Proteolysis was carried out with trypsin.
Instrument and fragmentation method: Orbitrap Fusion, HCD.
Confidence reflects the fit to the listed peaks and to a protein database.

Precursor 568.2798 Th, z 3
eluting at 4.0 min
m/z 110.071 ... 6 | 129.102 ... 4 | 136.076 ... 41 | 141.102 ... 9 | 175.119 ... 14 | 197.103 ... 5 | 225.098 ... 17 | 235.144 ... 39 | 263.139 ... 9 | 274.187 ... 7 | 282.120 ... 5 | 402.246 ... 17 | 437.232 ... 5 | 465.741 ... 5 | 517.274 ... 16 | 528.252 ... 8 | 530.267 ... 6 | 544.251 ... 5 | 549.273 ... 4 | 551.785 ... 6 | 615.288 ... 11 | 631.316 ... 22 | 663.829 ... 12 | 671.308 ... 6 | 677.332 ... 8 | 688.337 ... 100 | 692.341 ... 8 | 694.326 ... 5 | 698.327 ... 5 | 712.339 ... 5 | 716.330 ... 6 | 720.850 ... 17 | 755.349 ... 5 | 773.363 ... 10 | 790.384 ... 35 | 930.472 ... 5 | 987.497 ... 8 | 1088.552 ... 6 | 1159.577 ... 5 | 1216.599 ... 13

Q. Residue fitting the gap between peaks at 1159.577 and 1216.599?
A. Gap of 57.022 observed, consistent with residue mass 57.021 for glycine (G).

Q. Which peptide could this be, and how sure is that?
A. YVSHGATGK[GG]GNDQVR
Estimated confidence: 99%
Other candidates: none close

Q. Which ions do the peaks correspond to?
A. 110.071 [immonium H]; 136.076 [immonium Y]; 175.119 [y1]; 197.103 [SH-CO internal]; 225.098 [SH internal]; 235.144 [a2]; 263.139 [b2]; 274.187 [y2]; 282.120 [SHG internal]; 402.246 [y3]; 465.741 [y7(2+)]; 517.274 [y4]; 528.252 [b10-NH3(2+)]; 544.251 [b5]; 615.288 [b6]; 631.316 [y5]; 671.308 [y6-NH3]; 677.332 [y12(2+)]; 688.337 [y6]; 698.327 [b7-H2O]; 712.339 [y13-NH3(2+)]; 716.330 [b7]; 720.850 [y13(2+)]; 755.349 [b8-H2O]; 773.363 [b8]; 930.472 [y7]; 987.497 [y8]; 1088.552 [y9]; 1159.577 [y10]; 1216.599 [y11]

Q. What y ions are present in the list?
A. y1, y2, y3, y4, y5, y6, y7, y8, y9, y10, y11, y12 and y13.

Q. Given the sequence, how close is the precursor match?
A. Using the theoretical m/z of 568.2800, one obtains an error of -0.4 ppm.